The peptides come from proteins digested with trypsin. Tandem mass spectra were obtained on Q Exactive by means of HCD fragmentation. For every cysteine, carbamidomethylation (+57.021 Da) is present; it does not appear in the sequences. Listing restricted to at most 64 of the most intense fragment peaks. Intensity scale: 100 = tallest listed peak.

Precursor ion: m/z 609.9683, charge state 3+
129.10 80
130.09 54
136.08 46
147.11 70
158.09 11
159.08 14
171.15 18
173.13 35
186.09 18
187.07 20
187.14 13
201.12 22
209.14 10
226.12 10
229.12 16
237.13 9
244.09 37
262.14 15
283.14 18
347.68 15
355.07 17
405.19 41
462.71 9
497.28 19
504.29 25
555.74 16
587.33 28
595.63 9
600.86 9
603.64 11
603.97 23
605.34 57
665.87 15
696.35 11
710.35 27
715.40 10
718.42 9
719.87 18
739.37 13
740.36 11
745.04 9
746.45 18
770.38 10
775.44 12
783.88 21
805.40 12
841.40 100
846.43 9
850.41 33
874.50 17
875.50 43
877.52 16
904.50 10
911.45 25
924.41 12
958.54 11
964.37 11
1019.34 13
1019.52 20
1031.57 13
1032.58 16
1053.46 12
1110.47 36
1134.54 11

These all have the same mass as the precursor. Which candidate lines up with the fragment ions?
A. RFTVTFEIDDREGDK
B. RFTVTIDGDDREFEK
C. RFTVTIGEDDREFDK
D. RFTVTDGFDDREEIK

Final answer: C, RFTVTIGEDDREFDK. b and y ions matched: 6 for A, 7 for B, 19 for C and 4 for D.

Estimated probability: 0.99
Assigned peaks: y1-18 = 129.10, y1-17 = 130.09, y1 = 147.11, int(GE-28) = 159.08, int(TV-28) = 173.13, int(GE) = 187.07, int(TV) = 201.12, y2 = 262.14, y5^2 = 347.68, y6^2 = 405.19, y7^2 = 462.71, b4 = 504.29, y9^2 = 555.74, b5-18 = 587.33, prec-18^3 = 603.97, b5 = 605.34, b12^2 = 710.35, b6 = 718.42, b7 = 775.44, b13^2 = 783.88, b14^2 = 841.40, b8 = 904.50, y7 = 924.41, b9 = 1019.52, y8 = 1053.46, y9 = 1110.47, b10 = 1134.54